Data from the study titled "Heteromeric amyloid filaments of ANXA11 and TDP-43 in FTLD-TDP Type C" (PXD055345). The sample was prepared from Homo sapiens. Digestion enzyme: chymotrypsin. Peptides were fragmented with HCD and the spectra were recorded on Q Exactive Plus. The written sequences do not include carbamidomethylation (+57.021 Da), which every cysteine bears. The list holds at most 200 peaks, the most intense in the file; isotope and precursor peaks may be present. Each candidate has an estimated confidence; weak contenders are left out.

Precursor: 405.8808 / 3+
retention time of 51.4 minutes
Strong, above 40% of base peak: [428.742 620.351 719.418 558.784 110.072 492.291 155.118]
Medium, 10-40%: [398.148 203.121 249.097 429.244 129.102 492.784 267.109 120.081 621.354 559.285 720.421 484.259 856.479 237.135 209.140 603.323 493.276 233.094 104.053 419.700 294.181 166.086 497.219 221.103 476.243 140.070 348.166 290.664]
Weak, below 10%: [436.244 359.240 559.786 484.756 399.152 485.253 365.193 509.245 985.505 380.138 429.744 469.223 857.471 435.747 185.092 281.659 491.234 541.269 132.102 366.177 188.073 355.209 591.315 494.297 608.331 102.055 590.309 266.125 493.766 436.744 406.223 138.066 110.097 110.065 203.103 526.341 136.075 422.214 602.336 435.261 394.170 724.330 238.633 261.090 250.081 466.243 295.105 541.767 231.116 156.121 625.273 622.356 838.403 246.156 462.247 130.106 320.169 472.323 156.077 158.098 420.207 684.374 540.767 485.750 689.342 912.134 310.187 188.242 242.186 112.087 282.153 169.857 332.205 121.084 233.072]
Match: VMEHVQGRIF (very high, 99%)
Modifications: none
Molecular formula: C54H86N16O14S
Share of listed intensity explained: 68%
Cleavages seen: 7 of 9
Protein's organism: Homo sapiens
Precursor neutral mass: 1214.621 Da
Order not fixed by the main ion series: G7-I9
Matched peaks:
428.74	y7++
620.35	y5
719.42	y6
558.78	y9++
110.07	immonium H
492.29	y4
398.15	int. MEH
203.12	a2
249.10	int. EH-H2O
429.24	y7++ M+1
267.11	int. EH
120.08	immonium F
621.35	y5 M+1
559.29	y9++ M+1
720.42	y6 M+1
484.26	y8-H2O++
856.48	y7
237.14	int. HV
209.14	int. HV-CO
603.32	y5-NH3
233.09	int. ME-CO
104.05	immonium M
166.09	y1
497.22	b4
348.17	int. EHV-H2O
559.79	y9++ M+2
484.76	y8-H2O++ M+1
399.15	int. MEH M+1
365.19	int. HVQ
380.14	int. MEH-H2O
429.74	y7++ M+2
469.22	a4
366.18	int. EHV
102.06	immonium E
422.21	int. HVQG
261.09	int. ME
231.12	b2
622.36	y5 M+2
112.09	immonium R-NH3
121.08	immonium F M+1